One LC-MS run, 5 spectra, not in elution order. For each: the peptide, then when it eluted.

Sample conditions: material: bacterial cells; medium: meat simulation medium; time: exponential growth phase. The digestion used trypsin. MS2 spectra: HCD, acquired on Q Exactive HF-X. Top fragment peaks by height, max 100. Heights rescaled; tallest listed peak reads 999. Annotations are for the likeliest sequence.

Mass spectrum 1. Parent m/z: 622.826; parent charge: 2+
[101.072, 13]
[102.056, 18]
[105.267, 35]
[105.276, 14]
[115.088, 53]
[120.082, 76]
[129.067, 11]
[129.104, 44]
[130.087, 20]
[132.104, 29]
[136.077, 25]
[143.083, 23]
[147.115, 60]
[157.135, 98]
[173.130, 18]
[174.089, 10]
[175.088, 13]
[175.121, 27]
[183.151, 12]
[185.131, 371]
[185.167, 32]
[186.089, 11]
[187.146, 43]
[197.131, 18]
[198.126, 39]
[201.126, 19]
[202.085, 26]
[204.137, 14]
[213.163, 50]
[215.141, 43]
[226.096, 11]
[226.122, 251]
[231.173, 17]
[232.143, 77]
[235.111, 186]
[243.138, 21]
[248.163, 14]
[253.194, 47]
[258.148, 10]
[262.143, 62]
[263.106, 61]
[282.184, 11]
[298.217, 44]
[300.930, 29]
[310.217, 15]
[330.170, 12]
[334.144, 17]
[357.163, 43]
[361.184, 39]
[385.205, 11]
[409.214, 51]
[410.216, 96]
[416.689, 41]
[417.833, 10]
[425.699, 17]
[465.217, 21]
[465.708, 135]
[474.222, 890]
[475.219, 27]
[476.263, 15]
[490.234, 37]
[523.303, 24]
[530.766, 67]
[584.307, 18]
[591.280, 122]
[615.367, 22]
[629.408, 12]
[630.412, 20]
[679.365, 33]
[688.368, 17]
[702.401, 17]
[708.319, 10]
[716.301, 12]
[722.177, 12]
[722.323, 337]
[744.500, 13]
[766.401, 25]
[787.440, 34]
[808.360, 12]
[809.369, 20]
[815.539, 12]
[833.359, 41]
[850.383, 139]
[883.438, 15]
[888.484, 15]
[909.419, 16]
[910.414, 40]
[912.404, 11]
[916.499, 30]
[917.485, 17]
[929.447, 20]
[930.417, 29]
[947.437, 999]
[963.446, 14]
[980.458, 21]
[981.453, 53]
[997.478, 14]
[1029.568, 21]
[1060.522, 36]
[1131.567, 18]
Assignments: 101.072 [imm. Q], 102.056 [imm. E], 157.135 [a2], 175.121 [y1], 185.131 [b2], 198.126 [int. PQ-28], 226.122 [int. PQ], 232.143 [y2], 282.184 [int. AIP], 298.217 [b3], 357.163 [int. PQM], 361.184 [y3], 416.689 [y7-18^2], 425.699 [y7^2], 465.217 [y8-18^2], 465.708 [y8-17^2], 474.222 [y8^2], 490.234 [y4], 530.766 [y9^2], 591.280 [y5], 716.301 [int. PQMTEE], 722.323 [y6], 833.359 [y7-17], 850.383 [y7], 930.417 [y8-17], 947.437 [y8], 1060.522 [y9], 1131.567 [y10]
Best candidate: LAIPQMTEEGR
Estimated probability: 0.99
Elution time: 45.1 minutes

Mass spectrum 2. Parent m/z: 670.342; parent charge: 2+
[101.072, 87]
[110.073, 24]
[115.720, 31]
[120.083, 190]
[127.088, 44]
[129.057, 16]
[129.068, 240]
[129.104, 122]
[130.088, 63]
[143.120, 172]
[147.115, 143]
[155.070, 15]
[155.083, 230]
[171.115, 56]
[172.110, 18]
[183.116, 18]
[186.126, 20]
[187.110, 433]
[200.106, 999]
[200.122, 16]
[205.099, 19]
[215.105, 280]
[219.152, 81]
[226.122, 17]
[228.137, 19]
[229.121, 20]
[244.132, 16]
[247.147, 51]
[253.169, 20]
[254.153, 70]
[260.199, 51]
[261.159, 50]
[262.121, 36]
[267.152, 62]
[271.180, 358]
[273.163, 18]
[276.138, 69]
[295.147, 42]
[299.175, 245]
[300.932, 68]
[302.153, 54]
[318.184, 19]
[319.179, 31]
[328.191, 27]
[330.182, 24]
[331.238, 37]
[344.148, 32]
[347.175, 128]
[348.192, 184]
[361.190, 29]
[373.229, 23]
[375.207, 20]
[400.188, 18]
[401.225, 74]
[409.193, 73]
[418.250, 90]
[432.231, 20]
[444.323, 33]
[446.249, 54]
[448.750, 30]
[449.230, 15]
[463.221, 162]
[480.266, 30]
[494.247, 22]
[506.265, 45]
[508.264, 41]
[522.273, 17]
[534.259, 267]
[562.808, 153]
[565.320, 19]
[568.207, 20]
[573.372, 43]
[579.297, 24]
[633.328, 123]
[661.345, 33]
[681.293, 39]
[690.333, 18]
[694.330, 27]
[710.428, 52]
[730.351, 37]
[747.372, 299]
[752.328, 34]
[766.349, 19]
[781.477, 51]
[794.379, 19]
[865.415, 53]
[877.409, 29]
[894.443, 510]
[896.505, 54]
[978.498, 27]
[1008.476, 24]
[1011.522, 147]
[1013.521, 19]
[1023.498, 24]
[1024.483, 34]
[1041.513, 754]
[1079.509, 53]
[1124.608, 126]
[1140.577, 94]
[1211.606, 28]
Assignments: 101.072 [a2], 120.083 [imm. F], 129.068 [b2], 129.104 [y1-18], 130.088 [y1-17], 143.120 [int. AV-28], 147.115 [y1], 171.115 [int. AV], 172.110 [a3], 200.106 [b3], 219.152 [int. VF-28], 244.132 [y2-17], 247.147 [int. VF], 261.159 [y2], 262.121 [int. FN], 267.152 [int. FF-28], 271.180 [a4], 295.147 [int. FF], 299.175 [b4], 318.184 [int. AVF], 330.182 [y3-18], 348.192 [y3], 361.190 [int. FNV], 400.188 [int. NVAD], 409.193 [int. FFN], 418.250 [a5], 432.231 [int. FNVA], 446.249 [b5], 463.221 [y4], 508.264 [int. VFFN], 534.259 [y5], 633.328 [y6], 661.345 [precursor-18^2], 690.333 [b7-17], 730.351 [y7-17], 747.372 [y7], 877.409 [y8-17], 894.443 [y8], 1023.498 [y9-18], 1024.483 [y9-17], 1041.513 [y9], 1140.577 [y10]
Best candidate: GAAVFFNVADSNK
Estimated probability: 0.99
Probable co-eluting peptide: DVLDDAHELALK, charge 2, m/z 669.86; its peaks: 215.105 [b2], 260.199 [y2], 328.191 [b3], 331.238 [y3], 444.323 [y4], 573.372 [y5], 710.428 [y6], 766.349 [b7], 1008.476 [b9], 1011.522 [y9], 1079.509 [b10], 1124.608 [y10]
Elution time: 49.3 minutes

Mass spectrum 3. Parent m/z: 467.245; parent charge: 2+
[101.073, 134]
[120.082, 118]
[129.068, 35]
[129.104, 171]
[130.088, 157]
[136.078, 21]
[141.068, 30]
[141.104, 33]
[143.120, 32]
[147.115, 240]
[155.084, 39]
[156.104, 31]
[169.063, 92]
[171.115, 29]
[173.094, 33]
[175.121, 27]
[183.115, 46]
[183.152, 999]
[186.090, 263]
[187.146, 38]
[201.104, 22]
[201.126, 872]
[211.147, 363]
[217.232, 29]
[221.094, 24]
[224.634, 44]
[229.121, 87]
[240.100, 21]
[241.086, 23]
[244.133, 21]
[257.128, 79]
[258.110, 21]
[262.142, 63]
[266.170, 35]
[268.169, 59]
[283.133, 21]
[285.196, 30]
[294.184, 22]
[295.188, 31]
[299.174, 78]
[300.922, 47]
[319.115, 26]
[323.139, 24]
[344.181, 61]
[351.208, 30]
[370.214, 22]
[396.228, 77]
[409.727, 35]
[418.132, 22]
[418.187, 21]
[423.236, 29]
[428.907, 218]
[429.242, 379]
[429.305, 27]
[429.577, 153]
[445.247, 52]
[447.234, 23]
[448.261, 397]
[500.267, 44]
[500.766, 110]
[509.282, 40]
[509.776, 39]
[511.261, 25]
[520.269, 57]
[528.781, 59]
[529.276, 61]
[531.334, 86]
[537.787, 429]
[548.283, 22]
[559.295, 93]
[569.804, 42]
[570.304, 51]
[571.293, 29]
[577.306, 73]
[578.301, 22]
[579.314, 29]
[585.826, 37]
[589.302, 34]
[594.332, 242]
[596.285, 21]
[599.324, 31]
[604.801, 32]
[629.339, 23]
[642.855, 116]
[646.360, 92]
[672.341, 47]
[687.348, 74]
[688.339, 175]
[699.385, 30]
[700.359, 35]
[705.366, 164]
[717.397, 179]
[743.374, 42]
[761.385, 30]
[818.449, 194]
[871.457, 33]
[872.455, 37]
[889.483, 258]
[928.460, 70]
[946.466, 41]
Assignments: 101.073 [imm. Q], 120.082 [imm. F], 129.104 [y1-18], 130.088 [y1-17], 147.115 [y1], 201.126 [a2], 224.634 [y4^2], 229.121 [b2], 294.184 [y2], 344.181 [y6-18^2], 351.208 [y3], 409.727 [y7^2], 448.261 [y4], 559.295 [y5-18], 577.306 [y5], 688.339 [y6-17], 705.366 [y6], 818.449 [y7]
Best candidate: DIQEPGFK
Estimated probability: 0.99
Probable co-eluting peptide: LPIGQATADRIDK, charge 3, m/z 466.60; its peaks: 211.147 [b2], 262.142 [y2], 531.334 [y4], 646.360 [y5], 717.397 [y6], 889.483 [y8]
Elution time: 37.2 minutes

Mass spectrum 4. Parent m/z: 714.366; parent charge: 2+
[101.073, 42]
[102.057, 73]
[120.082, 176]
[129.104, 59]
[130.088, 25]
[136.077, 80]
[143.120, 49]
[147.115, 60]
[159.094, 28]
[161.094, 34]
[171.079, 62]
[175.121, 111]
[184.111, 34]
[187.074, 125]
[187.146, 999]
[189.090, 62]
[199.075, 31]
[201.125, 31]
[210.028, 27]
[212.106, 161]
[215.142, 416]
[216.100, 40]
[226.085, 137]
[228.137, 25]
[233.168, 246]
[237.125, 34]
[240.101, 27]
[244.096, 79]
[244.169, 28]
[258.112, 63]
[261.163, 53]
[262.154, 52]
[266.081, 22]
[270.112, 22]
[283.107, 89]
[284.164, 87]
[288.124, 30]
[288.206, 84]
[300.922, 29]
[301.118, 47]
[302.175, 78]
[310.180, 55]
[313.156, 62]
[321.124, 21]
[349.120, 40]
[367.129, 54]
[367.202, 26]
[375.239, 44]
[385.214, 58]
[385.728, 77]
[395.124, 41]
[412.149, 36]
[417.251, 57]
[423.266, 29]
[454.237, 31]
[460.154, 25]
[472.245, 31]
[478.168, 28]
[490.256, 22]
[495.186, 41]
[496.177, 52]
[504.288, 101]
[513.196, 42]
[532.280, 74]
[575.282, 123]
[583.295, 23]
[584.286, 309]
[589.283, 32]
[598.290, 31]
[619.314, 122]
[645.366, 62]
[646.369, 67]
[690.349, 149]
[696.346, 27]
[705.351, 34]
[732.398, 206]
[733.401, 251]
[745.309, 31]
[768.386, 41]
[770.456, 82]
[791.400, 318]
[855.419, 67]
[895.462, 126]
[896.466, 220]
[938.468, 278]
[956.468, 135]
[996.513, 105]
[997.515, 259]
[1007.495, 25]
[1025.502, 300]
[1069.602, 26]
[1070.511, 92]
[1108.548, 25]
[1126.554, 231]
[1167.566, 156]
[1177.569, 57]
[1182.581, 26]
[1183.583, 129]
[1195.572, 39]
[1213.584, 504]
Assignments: 102.057 [imm. E], 120.082 [imm. F], 161.094 [int. ST-28], 171.079 [int. ST-18], 175.121 [y1], 187.074 [int. AD], 187.146 [a2], 189.090 [int. ST], 201.125 [int. LS], 215.142 [b2], 262.154 [y2], 270.112 [int. TAD-18], 284.164 [b3-18], 288.124 [int. TAD], 302.175 [b3], 375.239 [y3], 385.214 [b4-18], 472.245 [b5-18], 490.256 [b5], 504.288 [y4], 598.290 [y11-18^2], 619.314 [y5], 690.349 [y6], 705.351 [precursor-18^2], 791.400 [y7], 938.468 [y8], 1007.495 [y9-18], 1025.502 [y9], 1108.548 [y10-18], 1126.554 [y10], 1195.572 [y11-18], 1213.584 [y11]
Best candidate: TLSTSFTADEISR
Estimated probability: 0.99
Probable co-eluting peptide: ENGETYSLDELR, charge 2, m/z 713.34; its peaks: 244.096 [b2], 288.206 [y2], 301.118 [b3], 417.251 [y3], 532.280 [y4], 645.366 [y5], 732.398 [y6], 895.462 [y7], 996.513 [y8], 1182.581 [y10]
Elution time: 44.7 minutes

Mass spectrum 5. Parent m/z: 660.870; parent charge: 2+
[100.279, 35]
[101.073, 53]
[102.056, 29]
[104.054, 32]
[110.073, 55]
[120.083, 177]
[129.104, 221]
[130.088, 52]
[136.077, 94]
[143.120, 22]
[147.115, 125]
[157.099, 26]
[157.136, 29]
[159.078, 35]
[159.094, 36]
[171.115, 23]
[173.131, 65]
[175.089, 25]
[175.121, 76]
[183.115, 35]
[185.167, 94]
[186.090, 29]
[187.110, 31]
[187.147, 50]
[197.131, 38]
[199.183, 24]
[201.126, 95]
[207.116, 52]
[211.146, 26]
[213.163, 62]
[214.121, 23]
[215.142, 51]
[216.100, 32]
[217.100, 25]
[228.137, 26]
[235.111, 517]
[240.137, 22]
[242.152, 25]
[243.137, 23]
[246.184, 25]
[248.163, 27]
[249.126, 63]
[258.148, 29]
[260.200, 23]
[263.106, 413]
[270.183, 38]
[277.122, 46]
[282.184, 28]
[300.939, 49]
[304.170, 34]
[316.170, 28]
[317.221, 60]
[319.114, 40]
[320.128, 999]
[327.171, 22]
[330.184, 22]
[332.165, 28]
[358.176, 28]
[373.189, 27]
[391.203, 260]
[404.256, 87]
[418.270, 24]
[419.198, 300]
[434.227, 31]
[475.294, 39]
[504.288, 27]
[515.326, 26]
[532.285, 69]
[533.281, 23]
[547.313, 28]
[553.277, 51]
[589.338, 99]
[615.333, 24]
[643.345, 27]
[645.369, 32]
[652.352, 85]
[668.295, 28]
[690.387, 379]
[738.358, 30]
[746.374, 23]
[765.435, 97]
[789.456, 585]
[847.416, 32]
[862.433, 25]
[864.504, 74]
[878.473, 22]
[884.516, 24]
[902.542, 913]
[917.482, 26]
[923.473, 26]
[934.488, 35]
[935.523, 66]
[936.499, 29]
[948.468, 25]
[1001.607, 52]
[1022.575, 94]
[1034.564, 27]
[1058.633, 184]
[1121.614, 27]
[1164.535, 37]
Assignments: 120.083 [imm. F], 129.104 [y1-18], 130.088 [y1-17], 143.120 [int. GL-28], 147.115 [y1], 157.099 [int. GV], 159.078 [int. AS], 171.115 [int. GL], 173.131 [int. VT-28], 183.115 [int. VT-18], 185.167 [int. VI-28], 186.090 [int. NA], 201.126 [int. VT], 213.163 [int. VI], 216.100 [int. TN], 235.111 [a2], 240.137 [int. SGL-18], 258.148 [int. SGL], 260.200 [y2], 263.106 [b2], 270.183 [int. GVI], 304.170 [int. FGV], 317.221 [y3], 320.128 [b3], 391.203 [a4], 404.256 [y4], 419.198 [b4], 475.294 [y5], 504.288 [a5], 532.285 [b5], 589.338 [y6], 652.352 [precursor-17^2], 690.387 [y7], 789.456 [y8], 902.542 [y9], 917.482 [b9], 1001.607 [y10], 1058.633 [y11]
Best candidate: DFGVIVTNASGLK
Estimated probability: 0.99
Elution time: 52.5 minutes